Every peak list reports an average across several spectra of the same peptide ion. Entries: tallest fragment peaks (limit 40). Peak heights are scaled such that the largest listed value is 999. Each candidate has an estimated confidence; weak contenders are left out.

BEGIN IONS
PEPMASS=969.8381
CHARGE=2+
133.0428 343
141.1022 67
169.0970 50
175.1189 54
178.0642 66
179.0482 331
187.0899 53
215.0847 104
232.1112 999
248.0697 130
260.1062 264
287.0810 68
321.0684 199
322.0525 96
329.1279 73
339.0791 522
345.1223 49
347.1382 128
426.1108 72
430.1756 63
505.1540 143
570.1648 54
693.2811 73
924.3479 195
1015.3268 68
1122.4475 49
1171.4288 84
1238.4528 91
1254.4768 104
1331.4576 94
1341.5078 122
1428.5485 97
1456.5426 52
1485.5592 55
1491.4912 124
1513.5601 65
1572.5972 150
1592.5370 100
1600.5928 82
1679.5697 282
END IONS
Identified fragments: 133.0428 [a1+], 179.0482 [y1+], 232.1112 [a2+], 248.0697 [internal C[+57.0215]S], 260.1062 [b2+], 321.0684 [y2-H2O+], 329.1279 [b3-H2O+], 339.0791 [y2+], 347.1382 [b3+], 426.1108 [y3+], 430.1756 [b4-H2O+], 570.1648 [y5+], 924.3479 [b7+], 1015.3268 [y9+], 1122.4475 [b9+], 1171.4288 [y10+], 1331.4576 [y11+], 1428.5485 [a12+], 1456.5426 [b12+], 1485.5592 [a13+], 1491.4912 [y12+], 1513.5601 [b13+], 1572.5972 [a14+], 1592.5370 [y13+], 1600.5928 [b14+], 1679.5697 [y14+]
Proposed peptide: C[+57.0215]VSTC[+57.0215]C[+57.0215]RPTC[+57.0215]SSGSC[+57.0215]C[+57.0215] (0.99)
Modifications: carbamidomethylation on C1, carbamidomethylation on C5, carbamidomethylation on C6, carbamidomethylation on C10, carbamidomethylation on C15 and carbamidomethylation on C16; Monoisotopic mass: 1937.6617 Da; Share of listed intensity explained: 80%; Bond coverage: 12 of 15; Protein match: Keratin-associated protein 4-2 (KRTAP4-2, Q9BYR5); Taxon: Homo sapiens; Stretches of unproven order: C1-V2, P8-T9, C10-S11

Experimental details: Organism: Homo sapiens. MS2 fragmentation method: HCD.